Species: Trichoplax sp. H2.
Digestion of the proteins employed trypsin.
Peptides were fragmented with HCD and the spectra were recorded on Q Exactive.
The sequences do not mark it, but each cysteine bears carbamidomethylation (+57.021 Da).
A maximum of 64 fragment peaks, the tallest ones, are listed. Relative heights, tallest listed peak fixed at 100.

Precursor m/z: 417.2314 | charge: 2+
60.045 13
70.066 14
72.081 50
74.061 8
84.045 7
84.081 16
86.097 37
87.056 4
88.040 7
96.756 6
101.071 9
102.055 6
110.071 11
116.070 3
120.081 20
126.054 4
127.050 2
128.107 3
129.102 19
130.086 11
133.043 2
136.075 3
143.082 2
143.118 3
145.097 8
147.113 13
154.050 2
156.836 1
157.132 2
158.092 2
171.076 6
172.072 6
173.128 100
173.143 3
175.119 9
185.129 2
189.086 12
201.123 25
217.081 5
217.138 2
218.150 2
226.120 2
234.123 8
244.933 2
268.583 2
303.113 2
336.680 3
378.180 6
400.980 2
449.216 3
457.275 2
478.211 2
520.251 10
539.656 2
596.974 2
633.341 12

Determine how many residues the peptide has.
A total of 8 residues.

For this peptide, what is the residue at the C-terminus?
The residue is lysine (K).

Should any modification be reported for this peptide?
Negative.

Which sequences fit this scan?
TVLAACAK
Chance of being right: 0.99
Alternatives: -

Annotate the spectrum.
{"72.081": "Imm-V", "74.061": "a1", "84.081": "Imm-K-NH3", "86.097": "Imm-L/I", "129.102": "y1-H2O", "130.086": "y1-NH3", "133.043": "Imm-C(cam)", "143.082": "int AA", "147.113": "y1", "157.132": "int LA-CO", "173.128": "a2", "185.129": "int LA", "201.123": "b2", "218.150": "y2", "303.113": "int AAC", "378.180": "y3", "449.216": "y4", "520.251": "y5", "633.341": "y6"}

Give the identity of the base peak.
The peak at m/z 173.128 is the ion a2, which here means the first 2 residues (TV), charge 1+, minus CO.